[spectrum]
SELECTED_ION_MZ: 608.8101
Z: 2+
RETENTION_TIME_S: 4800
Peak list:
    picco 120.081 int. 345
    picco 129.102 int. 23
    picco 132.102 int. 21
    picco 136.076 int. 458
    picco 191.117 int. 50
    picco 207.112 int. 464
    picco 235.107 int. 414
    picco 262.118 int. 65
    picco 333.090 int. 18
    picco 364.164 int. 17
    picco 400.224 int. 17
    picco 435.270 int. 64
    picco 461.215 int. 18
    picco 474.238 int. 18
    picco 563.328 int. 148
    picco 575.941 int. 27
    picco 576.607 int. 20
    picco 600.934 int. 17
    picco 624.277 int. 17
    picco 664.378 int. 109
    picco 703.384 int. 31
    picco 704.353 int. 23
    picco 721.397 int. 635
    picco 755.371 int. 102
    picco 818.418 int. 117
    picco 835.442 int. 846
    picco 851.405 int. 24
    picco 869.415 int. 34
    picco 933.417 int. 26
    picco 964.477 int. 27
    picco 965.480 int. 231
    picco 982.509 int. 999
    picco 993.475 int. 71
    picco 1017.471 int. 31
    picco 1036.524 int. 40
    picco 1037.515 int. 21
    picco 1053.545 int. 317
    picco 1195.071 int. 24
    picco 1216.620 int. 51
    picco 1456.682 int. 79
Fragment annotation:
y1 +L	132.102
y3 +RF	435.270
y4 +Q	563.328
y5 +T	664.378
y6 +G	721.397
y7 +N	835.442
y8 +F	982.509
y9 +A	1053.545
b2 +YA	235.107
y6-H2O	703.384
y7-NH3	818.418
y8-NH3	965.480
y9-NH3	1036.524
b3-H2O	364.164
b8-NH3++	461.215
a2	207.112
internal-FN	262.118
immonium F	120.081
immonium Y	136.076
Likeliest peptide: YAFNGTQRFL
Probability: 99%
Runners-up: none found
Modifications: none
Theoretical neutral mass: 1215.6037 Da
Intensity explained: 88%
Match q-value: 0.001
Measured neutral mass: 1215.606 Da

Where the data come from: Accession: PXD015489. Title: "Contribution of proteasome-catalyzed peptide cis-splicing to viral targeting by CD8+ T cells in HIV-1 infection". The sample originates from Homo sapiens. Sample conditions: strain: CD4.221 HLA-C*03:03 transfectant; material: B cell line cells; treatment: HIV-1 NL4-3 infection; extract: HLA class I-bound peptides (W6/32 immunoprecipitation). No enzymatic digestion preceded the measurement of these peptides. The spectra were recorded on Orbitrap Fusion Lumos.